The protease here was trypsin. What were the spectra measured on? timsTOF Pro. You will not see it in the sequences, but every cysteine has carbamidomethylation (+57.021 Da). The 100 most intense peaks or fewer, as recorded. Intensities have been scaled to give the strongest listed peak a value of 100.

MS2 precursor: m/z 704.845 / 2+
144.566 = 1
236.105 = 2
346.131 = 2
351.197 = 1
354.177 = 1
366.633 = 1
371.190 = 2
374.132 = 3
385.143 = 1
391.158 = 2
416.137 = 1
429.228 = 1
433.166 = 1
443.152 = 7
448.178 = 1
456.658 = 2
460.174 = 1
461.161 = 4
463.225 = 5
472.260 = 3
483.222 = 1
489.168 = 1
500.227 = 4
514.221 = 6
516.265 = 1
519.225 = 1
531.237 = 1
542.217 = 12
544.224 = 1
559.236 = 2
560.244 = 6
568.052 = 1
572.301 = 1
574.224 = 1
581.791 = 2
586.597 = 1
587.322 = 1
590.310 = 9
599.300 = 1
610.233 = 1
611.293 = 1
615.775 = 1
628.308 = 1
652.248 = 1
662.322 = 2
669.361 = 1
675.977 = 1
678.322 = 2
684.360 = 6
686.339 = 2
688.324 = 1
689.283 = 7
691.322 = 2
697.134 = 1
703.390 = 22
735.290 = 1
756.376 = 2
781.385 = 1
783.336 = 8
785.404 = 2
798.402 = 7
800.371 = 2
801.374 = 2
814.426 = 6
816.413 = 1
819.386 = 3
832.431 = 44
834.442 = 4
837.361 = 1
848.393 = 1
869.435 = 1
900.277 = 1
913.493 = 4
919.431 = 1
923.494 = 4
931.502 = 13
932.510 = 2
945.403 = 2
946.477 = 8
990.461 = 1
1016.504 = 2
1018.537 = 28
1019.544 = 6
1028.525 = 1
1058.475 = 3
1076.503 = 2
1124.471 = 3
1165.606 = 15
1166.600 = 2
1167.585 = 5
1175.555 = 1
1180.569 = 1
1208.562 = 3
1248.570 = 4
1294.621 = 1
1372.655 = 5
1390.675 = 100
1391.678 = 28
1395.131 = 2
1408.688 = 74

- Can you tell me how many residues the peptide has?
  It has 12 residues.

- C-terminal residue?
  K, lysine.

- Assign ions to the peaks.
  y5 590.310; y7 +EL 832.431; y8 +V 931.502; y9 +S 1018.537; y10 +F 1165.606; b3 +QDF 391.158; b7 819.386; b9 +QE 1076.503; b10 +V 1175.555; y5-H2O 572.301; y7-H2O 814.426; y8-H2O 913.493; b3-NH3 374.132; b4-H2O 460.174; b4-NH3 461.161; b5-NH3 560.244; b6-NH3 689.283; b9-H2O 1058.475; precursor 1408.688; int ELQ 371.190; y8 isotope 932.510; y9 isotope 1019.544; y10 isotope 1166.600

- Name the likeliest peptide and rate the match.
  QDFSVELQEVSK
Confidence in the match: 99%